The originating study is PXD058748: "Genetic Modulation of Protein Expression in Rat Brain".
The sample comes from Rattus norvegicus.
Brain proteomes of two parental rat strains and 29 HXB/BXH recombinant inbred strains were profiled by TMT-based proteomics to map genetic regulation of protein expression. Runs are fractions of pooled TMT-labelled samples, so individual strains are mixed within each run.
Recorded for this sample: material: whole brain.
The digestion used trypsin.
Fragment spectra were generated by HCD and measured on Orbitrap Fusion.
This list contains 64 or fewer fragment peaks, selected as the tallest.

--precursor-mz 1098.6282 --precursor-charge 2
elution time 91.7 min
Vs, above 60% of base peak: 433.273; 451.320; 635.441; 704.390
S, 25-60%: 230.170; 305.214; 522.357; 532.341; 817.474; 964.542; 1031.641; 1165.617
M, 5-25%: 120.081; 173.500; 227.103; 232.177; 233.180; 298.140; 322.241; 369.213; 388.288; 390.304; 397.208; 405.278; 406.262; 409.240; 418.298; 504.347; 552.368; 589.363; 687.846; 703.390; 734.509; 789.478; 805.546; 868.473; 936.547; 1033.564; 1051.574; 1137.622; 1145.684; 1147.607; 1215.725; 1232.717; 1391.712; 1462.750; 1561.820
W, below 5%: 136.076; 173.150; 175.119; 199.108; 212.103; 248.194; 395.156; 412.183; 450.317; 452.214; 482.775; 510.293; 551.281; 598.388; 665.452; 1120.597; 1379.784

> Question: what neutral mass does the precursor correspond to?
Using (m/z − 1.00728) × 2, the mass is 2195.242 Da.

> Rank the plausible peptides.
[+304.2071]-QVGDIFSNPEAVLAK[+304.2071] - firm, 99%

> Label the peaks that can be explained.
- 120.081: immonium F
- 199.108: internal PE-CO
- 212.103: internal NP
- 227.103: internal PE
- 298.140: internal PEA
- 305.214: intact tag
- 397.208: internal PEAV
- 405.278: a1
- 412.183: internal NPEA
- 433.273: b1
- 451.320: y1
- 504.347: a2
- 510.293: internal PEAVL
- 522.357: y2
- 532.341: b2
- 589.363: b3
- 635.441: y3
- 704.390: b4
- 734.509: y4
- 789.478: a5
- 805.546: y5
- 817.474: b5
- 936.547: a6
- 964.542: b6
- 1031.641: y7
- 1033.564: b7-H2O
- 1051.574: b7
- 1137.622: a8
- 1145.684: y8
- 1147.607: b8-H2O
- 1165.617: b8
- 1232.717: y9
- 1379.784: y10
- 1391.712: b10
- 1462.750: b11
- 1561.820: b12

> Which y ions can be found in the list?
y1, y2, y3, y4, y5, y7, y8, y9 and y10.

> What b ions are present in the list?
b1, b2, b3, b4, b5, b6, b7, b8, b10, b11 and b12.

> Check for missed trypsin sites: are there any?
Zero missed sites.